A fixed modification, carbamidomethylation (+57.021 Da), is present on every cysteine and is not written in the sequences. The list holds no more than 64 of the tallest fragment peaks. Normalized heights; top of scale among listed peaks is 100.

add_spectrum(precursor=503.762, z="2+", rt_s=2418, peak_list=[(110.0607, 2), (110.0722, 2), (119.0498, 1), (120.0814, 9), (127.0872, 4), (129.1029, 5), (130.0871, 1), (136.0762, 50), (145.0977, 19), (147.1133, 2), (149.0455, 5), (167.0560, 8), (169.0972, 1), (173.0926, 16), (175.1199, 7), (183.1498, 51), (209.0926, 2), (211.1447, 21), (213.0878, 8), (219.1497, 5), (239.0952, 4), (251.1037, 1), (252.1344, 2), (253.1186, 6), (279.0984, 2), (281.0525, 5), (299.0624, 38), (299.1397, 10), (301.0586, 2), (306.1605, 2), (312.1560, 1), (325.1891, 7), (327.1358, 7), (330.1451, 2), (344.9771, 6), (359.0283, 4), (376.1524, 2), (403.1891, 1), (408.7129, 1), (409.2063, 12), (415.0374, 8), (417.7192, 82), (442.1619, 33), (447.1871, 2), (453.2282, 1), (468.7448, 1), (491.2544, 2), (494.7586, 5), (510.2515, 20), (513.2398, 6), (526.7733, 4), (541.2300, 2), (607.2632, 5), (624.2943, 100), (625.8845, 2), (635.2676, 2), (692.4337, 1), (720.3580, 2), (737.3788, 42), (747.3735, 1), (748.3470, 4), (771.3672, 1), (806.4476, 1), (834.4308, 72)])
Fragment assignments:
ion	m/z
y1 +R	175.1199
y2 +M	306.1605
y3 +F	453.2282
y4 +G	510.2515
y5 +N	624.2943
y6 +L	737.3788
y7 +P	834.4308
y7^2	417.7192
b2 +AT	173.0926
y5-NH3	607.2632
y6-NH3	720.3580
y7-NH3^2	409.2063
b3-H2O	252.1344
a2	145.0977
precursor-H2O^2	494.7586
internal PL-CO	183.1498
internal PL	211.1447
internal PLN	325.1891
Imm-F	120.0814
Proposed sequence: ATPLNGFMR (99%)
Mods: none
Theoretical neutral mass: 1005.5066 Da
Explained intensity: 64%
Bond coverage: 7 of 8
Source protein: Bifunctional 3'-phosphoadenosine 5'-phosphosulfate synthase 1 (PAPSS1, O43252)
Protein positions: 275-283
Precursor neutral mass: 1005.509 Da

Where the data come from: The sample was obtained from Homo sapiens. Fragmentation technique: HCD.